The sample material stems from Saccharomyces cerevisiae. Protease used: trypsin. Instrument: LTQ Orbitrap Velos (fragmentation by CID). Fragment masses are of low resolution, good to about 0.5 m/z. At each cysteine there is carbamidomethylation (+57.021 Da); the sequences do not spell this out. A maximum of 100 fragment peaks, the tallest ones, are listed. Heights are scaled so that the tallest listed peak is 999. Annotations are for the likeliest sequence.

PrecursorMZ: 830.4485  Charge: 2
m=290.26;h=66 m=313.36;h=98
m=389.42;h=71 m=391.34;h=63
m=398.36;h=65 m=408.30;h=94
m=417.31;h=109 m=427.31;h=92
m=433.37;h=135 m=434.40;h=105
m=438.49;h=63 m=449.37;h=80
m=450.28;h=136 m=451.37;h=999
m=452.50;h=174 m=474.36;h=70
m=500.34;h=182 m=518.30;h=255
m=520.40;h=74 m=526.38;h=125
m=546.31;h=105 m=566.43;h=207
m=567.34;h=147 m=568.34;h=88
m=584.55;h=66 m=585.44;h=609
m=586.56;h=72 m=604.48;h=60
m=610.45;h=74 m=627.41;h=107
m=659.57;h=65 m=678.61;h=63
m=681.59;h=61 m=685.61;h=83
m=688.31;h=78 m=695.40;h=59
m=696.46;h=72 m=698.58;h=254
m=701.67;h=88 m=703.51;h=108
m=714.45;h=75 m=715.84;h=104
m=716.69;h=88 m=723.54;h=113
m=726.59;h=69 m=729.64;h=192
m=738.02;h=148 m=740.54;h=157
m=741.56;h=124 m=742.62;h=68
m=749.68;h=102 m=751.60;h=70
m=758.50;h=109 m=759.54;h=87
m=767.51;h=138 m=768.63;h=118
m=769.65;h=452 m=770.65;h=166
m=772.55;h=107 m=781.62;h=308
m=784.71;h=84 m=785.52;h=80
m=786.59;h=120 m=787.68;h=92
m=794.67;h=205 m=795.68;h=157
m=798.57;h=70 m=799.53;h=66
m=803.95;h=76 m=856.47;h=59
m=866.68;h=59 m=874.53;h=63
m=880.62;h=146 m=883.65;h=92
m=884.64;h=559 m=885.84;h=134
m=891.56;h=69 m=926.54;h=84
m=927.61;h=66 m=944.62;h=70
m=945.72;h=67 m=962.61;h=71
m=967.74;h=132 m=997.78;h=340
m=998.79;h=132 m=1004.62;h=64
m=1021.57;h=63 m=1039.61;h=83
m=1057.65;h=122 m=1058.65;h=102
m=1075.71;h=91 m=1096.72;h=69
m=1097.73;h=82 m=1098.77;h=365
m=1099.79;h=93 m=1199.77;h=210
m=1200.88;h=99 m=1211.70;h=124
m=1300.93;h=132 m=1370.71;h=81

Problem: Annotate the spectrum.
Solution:
451.37: y4
585.44: y5
698.58: y6
769.65: y7
884.64: y8
997.78: y9
1098.77: y10
1199.77: y11
1300.93: y12
738.02: y14 2+
891.56: b9
962.61: b10
1075.71: b11
681.59: y6-NH3
751.60: y7-H2O
866.68: y8-H2O
758.50: b8-H2O
874.53: b9-NH3
944.62: b10-H2O
1057.65: b11-H2O
433.37: y4-H2O or a5
452.50: y4 isotope
586.56: y5 isotope
770.65: y7 isotope
998.79: y9 isotope
1099.79: y10 isotope
1200.88: y11 isotope

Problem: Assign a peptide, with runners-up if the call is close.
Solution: ANSSTTTLDAIK(+6)PNSK(+6)
Estimated probability: 0.99
Close rivals: -